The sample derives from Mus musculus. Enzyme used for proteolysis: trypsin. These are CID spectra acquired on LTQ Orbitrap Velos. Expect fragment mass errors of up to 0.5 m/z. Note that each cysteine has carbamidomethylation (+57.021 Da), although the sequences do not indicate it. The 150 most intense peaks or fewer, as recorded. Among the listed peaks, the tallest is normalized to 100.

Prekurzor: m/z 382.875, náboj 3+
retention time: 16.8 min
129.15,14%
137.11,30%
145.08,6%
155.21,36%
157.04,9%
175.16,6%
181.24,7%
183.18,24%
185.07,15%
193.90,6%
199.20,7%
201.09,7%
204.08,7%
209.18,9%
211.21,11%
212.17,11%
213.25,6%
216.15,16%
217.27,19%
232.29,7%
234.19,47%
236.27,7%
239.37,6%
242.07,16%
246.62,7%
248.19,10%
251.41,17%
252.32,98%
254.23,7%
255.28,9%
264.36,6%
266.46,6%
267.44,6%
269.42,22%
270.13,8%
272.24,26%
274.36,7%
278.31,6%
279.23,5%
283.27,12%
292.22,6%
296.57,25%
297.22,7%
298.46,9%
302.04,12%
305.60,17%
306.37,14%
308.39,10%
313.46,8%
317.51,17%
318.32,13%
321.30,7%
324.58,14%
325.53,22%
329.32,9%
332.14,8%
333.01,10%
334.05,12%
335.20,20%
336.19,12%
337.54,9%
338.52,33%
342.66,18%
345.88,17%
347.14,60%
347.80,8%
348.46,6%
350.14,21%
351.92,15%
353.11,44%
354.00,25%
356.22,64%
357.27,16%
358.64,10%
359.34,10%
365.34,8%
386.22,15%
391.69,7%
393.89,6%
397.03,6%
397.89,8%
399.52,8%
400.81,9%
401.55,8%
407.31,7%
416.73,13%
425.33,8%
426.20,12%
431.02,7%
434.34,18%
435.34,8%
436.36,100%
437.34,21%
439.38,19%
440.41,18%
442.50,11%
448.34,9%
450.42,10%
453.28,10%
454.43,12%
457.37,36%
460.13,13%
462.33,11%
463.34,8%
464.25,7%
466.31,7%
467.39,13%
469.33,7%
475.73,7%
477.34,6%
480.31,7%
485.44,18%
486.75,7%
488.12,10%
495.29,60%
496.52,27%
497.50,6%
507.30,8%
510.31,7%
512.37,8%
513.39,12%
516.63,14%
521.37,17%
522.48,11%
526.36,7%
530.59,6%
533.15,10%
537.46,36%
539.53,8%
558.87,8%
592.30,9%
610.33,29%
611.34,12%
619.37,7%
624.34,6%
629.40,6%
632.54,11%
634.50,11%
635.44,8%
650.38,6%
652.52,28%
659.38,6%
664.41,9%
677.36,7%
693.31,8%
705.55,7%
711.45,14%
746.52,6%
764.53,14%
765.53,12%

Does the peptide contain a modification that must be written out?
Yes, this peptide carries a heavy SILAC label on K11.

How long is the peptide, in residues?
It has 11 residues.

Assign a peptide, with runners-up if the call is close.
SQHAADTALPK(+8.01)
Estimated probability: 99%

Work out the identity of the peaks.
155.21 y1
252.32 y2
365.34 y3
436.36 y4
537.46 y5
269.42 y5(2+)
652.52 y6
397.89 y8(2+)
466.31 y9(2+)
216.15 b2
353.11 b3
495.29 b5
248.19 b5(2+)
610.33 b6
711.45 b7
356.22 b7(2+)
448.34 b9(2+)
234.19 y2-18
335.20 b3-18
437.34 y4+i
611.34 b6+i

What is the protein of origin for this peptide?
Treacle protein (Tcof1, O08784), residues 1093 to 1103.